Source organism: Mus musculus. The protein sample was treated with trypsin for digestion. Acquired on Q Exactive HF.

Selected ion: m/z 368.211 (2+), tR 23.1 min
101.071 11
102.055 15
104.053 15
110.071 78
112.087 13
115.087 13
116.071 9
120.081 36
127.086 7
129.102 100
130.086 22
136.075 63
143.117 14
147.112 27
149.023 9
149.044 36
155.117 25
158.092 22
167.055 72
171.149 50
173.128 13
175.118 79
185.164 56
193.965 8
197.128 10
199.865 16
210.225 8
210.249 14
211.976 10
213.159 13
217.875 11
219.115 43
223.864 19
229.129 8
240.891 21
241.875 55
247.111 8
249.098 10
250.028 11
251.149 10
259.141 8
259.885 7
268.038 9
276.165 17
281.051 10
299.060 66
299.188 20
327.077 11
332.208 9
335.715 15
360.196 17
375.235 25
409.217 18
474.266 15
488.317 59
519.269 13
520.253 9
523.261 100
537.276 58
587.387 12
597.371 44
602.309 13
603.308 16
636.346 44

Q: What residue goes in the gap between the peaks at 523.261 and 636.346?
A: The residue mass of leucine or isoleucine (L/I) is 113.084, which matches the gap of 113.085.

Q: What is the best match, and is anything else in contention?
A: VLGAYGR - highly likely, 85%

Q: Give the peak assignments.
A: 523.261 [y5] | 175.118 [y1] | 136.075 [immonium Y] | 185.164 [a2] | 636.346 [y6] | 158.092 [y1-17] | 112.087 [immonium R-17] | 213.159 [b2]

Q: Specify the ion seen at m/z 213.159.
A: The ion b2 gives the peak at m/z 213.159; it corresponds to the first 2 residues (VL), charge 1+.

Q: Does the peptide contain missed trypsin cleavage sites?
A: Missed cleavages: none.